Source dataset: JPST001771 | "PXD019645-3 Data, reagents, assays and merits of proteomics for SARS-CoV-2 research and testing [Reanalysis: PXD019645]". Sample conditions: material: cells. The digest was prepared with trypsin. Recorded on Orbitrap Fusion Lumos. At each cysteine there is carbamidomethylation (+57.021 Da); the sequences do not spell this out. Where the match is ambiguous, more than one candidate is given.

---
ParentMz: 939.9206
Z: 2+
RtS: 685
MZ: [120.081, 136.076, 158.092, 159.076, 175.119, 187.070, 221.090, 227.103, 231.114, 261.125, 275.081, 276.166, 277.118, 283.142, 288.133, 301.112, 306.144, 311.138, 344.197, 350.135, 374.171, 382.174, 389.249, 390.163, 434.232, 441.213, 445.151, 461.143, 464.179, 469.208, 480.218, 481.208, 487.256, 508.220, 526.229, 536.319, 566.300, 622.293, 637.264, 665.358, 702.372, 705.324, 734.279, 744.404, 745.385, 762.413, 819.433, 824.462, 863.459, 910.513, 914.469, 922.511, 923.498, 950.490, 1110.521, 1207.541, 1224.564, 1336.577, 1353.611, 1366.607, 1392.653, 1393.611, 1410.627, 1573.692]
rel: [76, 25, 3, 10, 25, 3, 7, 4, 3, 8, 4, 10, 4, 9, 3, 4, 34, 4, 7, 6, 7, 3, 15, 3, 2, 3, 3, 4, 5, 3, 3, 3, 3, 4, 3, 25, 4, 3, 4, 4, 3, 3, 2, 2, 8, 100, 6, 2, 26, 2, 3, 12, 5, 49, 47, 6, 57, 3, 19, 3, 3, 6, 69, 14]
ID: TGFYGENCSTPEFLTR
P(correct): 99%
Modified residues: only the fixed ones
Chemical formula: C82H119N21O28S
Calculated mass: 1877.8254 Da
Intensity explained: 89%
Bonds covered: 14 of 15
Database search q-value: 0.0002
Measured neutral mass: 1877.827 Da
Order not shown by the fragments: T1-G2
Ion assignments: 120.081 imm F; 136.076 imm Y; 158.092 y1-NH3; 159.076 b2; 175.119 y1; 187.070 int GE; 221.090 int YG; 227.103 int PE; 275.081 int NC; 276.166 y2; 277.118 int EF; 283.142 int FY-CO; 288.133 b3-H2O; 301.112 int GEN; 306.144 b3; 311.138 int FY; 350.135 int YGE; 374.171 int PEF; 389.249 y3; 441.213 a4; 461.143 int GENC; 464.179 int YGEN; 469.208 b4; 487.256 int PEFL; 508.220 b5-H2O; 526.229 b5; 536.319 y4; 637.264 b6-H2O; 665.358 y5; 744.404 y6-H2O; 745.385 y6-NH3; 762.413 y6; 863.459 y7; 950.490 y8; 1110.521 y9; 1207.541 y10-NH3; 1224.564 y10; 1336.577 y11-NH3; 1353.611 y11; 1393.611 y12-NH3; 1410.627 y12; 1573.692 y13